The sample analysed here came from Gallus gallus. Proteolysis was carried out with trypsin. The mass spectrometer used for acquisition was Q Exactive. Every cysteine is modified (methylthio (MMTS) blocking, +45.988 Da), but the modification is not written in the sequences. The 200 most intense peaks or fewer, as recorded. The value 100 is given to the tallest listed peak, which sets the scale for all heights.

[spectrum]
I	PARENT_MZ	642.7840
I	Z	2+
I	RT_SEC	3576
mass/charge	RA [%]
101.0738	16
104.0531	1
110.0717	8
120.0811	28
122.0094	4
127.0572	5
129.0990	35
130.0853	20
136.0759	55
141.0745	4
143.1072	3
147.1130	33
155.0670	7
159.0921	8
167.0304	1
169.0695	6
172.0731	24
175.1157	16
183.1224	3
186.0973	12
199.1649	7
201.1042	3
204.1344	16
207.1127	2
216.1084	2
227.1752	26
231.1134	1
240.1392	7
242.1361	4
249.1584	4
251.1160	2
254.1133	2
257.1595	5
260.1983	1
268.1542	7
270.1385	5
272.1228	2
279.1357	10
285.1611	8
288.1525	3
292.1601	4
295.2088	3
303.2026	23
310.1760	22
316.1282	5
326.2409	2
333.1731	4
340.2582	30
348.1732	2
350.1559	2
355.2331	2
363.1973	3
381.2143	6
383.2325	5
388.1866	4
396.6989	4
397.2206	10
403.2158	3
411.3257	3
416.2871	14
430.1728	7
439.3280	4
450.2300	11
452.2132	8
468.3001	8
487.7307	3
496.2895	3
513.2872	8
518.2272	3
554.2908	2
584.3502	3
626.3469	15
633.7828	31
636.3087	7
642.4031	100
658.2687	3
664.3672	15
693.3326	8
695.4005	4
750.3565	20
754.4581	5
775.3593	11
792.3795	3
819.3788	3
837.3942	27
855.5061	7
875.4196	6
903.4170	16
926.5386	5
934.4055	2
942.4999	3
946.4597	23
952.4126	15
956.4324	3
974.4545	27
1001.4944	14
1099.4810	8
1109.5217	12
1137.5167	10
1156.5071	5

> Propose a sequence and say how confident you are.
QGFDSGGWSTSR (secure, 99%)

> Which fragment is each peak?
175.1157: y1
363.1973: y3
450.2300: y4
636.3087: y5
693.3326: y6
750.3565: y7
837.3942: y8
952.4126: y9
1099.4810: y10
1156.5071: y11
819.3788: y8-H2O
934.4055: y9-H2O
316.1282: b3-NH3
430.1728: b4-H2O
633.7828: parent-H2O^2+
120.0811: immonium F
159.0921: immonium W
Probably co-isolated: QRVEICQAYK/2 at m/z 642.32, with y1 147.1130, y2 310.1760, y3 381.2143, y5 658.2687, b6 775.3593, b7 903.4170, b8 974.4545, b9 1137.5167